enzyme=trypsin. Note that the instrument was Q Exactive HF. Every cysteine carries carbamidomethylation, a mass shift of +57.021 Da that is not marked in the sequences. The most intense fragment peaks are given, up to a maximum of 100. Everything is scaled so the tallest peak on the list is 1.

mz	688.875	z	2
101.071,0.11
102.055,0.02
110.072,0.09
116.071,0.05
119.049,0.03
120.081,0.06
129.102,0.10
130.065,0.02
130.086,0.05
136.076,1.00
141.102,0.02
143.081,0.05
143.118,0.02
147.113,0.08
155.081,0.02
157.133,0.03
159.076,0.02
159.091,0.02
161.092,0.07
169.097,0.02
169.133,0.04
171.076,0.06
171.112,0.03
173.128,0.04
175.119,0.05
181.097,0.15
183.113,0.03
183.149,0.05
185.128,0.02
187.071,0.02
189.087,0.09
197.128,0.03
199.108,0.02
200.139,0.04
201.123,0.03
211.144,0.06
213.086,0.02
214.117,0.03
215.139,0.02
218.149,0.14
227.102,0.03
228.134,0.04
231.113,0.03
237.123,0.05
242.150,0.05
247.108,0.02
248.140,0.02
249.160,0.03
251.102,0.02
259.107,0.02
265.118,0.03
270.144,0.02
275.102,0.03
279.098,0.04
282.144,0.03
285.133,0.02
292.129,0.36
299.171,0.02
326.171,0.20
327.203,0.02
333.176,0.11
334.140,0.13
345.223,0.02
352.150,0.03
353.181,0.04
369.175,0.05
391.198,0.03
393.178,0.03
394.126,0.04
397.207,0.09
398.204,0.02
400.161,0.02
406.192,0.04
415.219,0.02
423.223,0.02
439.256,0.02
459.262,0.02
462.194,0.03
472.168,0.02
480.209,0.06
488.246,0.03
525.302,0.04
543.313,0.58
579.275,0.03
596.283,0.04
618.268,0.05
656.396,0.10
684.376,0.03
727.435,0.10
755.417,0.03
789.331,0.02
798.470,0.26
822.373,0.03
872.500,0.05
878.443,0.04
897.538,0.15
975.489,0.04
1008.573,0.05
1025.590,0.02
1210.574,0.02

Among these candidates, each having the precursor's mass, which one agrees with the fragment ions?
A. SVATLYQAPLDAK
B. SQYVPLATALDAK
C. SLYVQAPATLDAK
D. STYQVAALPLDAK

Candidate D. b and y ion matches: 4 for A, 3 for B, 4 for C and 13 for D.

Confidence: 0.99
Fragment assignments: 147.113 y1 +K, 218.149 y2 +A, 333.176 y3 +D, 543.313 y5 +PL, 656.396 y6 +L, 727.435 y7 +A, 798.470 y8 +A, 897.538 y9 +V, 1025.590 y10 +Q, 189.087 b2 +ST, 352.150 b3 +Y, 480.209 b4 +Q, 579.275 b5 +V, 129.102 y1-18, 130.086 y1-17, 200.139 y2-18, 201.123 y2-17, 525.302 y5-18, 1008.573 y10-17, 171.076 b2-18, 334.140 b3-18, 462.194 b4-18, 161.092 a2, 143.081 internal AA, 143.118 internal VA-28, 157.133 internal AL-28, 159.076 internal DA-28, 171.112 internal VA, 183.149 internal LP-28, 185.128 internal AL, 187.071 internal DA, 211.144 internal LP, 228.134 internal QV, 237.123 internal TY-28, 242.150 internal VAA, 247.108 internal TY-18, 265.118 internal TY, 292.129 internal YQ, 299.171 internal QVA, 326.171 internal PLD, 391.198 internal YQV, 393.178 internal TYQ, 397.207 internal PLDA, 439.256 internal LPLD, 101.071 imm(Q), 136.076 imm(Y)